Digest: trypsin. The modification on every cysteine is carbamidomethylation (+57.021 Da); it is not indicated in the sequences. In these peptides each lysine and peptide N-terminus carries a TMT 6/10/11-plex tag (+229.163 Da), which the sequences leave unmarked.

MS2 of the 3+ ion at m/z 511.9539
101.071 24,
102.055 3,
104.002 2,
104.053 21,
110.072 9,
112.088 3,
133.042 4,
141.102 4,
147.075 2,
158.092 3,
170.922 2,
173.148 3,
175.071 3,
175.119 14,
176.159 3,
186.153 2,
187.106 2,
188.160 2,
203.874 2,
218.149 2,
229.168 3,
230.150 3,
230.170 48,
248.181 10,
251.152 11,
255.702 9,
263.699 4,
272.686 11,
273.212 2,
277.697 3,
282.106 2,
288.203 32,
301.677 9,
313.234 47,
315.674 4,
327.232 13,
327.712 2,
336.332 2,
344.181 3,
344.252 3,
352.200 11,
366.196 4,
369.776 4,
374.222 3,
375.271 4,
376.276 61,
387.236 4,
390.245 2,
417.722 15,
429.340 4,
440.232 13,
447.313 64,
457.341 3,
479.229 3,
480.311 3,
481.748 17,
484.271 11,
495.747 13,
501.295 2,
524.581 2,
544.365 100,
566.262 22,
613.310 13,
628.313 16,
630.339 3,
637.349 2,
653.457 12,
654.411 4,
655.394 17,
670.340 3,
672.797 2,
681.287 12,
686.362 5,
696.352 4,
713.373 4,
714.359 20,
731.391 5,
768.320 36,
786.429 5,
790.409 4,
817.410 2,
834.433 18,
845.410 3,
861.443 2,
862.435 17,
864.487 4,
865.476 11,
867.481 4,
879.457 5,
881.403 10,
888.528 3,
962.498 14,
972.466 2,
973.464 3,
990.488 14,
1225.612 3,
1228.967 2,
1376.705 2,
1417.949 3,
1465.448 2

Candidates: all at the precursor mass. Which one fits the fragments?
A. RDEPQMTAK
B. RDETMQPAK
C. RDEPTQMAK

It is B, RDETMQPAK. Matched b and y ions per candidate: 6 for A, 13 for B and 6 for C.

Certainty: 0.99
Ions assigned:
imm(Q)	101.071
imm(E)	102.055
imm(M)	104.053
imm(R-NH3)	112.088
intact tag	230.170
b2++	251.152
y3++	272.686
b3++	315.674
b4++	366.196
y1+	376.276
y2+	447.313
b2-NH3+	484.271
b6++	495.747
b2+	501.295
y3+	544.365
b3-NH3+	613.310
b3+	630.339
y4-H2O+	654.411
y4-NH3+	655.394
b4-H2O+	713.373
b4-NH3+	714.359
b4+	731.391
a5+	834.433
b5-NH3+	845.410
b5+	862.435
a6+	962.498
b6-NH3+	973.464
b6+	990.488